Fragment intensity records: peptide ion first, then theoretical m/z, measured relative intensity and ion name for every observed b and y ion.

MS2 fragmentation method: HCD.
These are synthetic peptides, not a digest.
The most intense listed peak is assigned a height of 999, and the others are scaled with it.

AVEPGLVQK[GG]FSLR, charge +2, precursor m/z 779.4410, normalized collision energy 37
1) 171.11=420 b2
2) 175.12=200 y1
3) 288.20=60 y2
4) 300.16=60 b3
5) 375.24=130 y3
6) 446.75=20 y6++
7) 454.23=30 b5
8) 496.29=60 y7++
9) 522.30=320 y4
10) 567.31=30 b6
11) 581.34=30 y9++
12) 629.87=400 y10++
13) 764.44=400 y5
14) 892.50=989 y6
15) 991.57=809 y7
16) 1104.65=200 y8
17) 1161.67=450 y9
18) 1258.73=999 y10
19) 1387.77=110 y11

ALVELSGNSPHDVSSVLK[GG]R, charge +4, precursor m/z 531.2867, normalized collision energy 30
1) 175.12=110 y1
2) 185.13=749 b2
3) 265.67=100 y3++
4) 284.20=200 b3
5) 315.21=50 y4++
6) 358.72=30 y5++
7) 402.24=30 y6++
8) 413.24=130 b4
9) 417.26=300 y2
10) 484.92=10 y12+++
11) 503.93=20 y13+++
12) 526.32=40 b5
13) 530.34=589 y3
14) 532.94=70 y14+++
15) 570.64=80 y15+++
16) 577.82=140 y9++
17) 613.36=20 b6
18) 626.34=310 y10++
19) 629.41=100 y4
20) 669.86=150 y11++
21) 716.44=110 y5
22) 726.88=140 y12++
23) 747.37=40 b15++
24) 755.39=430 y13++
25) 798.91=999 y14++
26) 803.47=160 y6
27) 855.45=480 y15++
28) 902.54=50 y7
29) 919.97=90 y16++
30) 1017.57=50 y8
31) 1154.63=20 y9
32) 1251.68=30 y10

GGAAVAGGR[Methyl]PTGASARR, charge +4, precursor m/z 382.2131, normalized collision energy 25
1) 115.05=40 b2
2) 175.12=20 y1
3) 186.09=140 b3
4) 240.14=10 y7+++
5) 257.12=90 b4
6) 348.20=10 y10+++
7) 356.19=20 b5
8) 367.21=250 y11+++
9) 390.89=999 y12+++
10) 408.23=20 y8++
11) 423.91=819 y13+++
12) 447.59=569 y14+++
13) 471.27=140 y15+++
14) 550.31=130 y11++
15) 585.83=360 y12++
16) 635.36=40 y13++

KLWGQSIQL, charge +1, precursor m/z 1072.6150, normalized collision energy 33
1) 260.16=379 y2
2) 428.27=547 b3
3) 485.29=105 b4
4) 613.35=631 b5
5) 645.36=116 y6
6) 700.38=810 b6
7) 813.46=999 b7
8) 831.44=200 y7
9) 941.52=904 b8
10) 944.52=84 y8